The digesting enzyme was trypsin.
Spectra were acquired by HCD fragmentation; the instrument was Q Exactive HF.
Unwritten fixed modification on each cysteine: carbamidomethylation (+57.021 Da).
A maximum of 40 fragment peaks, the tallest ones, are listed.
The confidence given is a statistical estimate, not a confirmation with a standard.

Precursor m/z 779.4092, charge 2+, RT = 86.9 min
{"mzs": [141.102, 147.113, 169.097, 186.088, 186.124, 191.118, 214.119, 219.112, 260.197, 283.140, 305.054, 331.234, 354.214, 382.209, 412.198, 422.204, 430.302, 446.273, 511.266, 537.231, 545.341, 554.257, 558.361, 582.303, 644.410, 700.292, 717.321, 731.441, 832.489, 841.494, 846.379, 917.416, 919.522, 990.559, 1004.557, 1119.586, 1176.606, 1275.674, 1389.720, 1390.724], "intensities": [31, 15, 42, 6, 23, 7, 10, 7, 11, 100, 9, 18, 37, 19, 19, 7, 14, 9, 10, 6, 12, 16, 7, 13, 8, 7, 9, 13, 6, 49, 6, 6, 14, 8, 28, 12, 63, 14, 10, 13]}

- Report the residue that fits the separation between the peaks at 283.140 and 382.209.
  They sit 99.069 apart, and that matches valine (V) (residue mass 99.068).

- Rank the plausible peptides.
  PANVGDYPWQVAIK
Estimated probability: 99%

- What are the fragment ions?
  a2 at 141.102; y1 at 147.113; b2 at 169.097; internal-AN at 186.088; internal-NV-CO at 186.124; internal-NV at 214.119; y2 at 260.197; b3 at 283.140; y3 at 331.234; a4 at 354.214; b4 at 382.209; internal-PWQ at 412.198; b5-NH3 at 422.204; y4 at 430.302; internal-PWQV at 511.266; b6-NH3 at 537.231; b6 at 554.257; y5 at 558.361; internal-PWQVA at 582.303; b7-NH3 at 700.292; b7 at 717.321; y7 at 841.494; y8 at 1004.557; y9 at 1119.586; y10 at 1176.606; y11 at 1275.674; y12 at 1389.720; y12 M+1 at 1390.724